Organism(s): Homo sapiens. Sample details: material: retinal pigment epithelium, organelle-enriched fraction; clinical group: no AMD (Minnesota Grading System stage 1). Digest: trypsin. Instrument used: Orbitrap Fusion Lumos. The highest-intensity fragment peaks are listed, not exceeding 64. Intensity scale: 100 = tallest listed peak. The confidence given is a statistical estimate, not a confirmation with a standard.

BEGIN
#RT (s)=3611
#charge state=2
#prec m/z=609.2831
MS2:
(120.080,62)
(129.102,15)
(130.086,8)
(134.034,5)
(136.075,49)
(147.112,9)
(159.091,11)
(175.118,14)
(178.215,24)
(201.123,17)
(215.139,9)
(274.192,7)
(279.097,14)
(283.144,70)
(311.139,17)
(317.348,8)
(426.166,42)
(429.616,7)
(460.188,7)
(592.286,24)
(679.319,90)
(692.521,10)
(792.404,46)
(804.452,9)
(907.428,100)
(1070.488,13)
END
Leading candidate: FYDISSGC(+57.02)IR
Probability: 0.99
Modifications: carbamidomethylation on C8; Error: -2.5 ppm; Backbone bonds with an ion: 6 of 9; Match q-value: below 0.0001; Residues whose order the peaks leave open: S6-I9
Ions assigned:
y1	175.118
y5	592.286
y6	679.319
y7	792.404
y8	907.428
y9	1070.488
b2	311.139
b3	426.166
a2	283.144
internal IS	201.123
internal YD	279.097
immonium F	120.080
immonium Y	136.075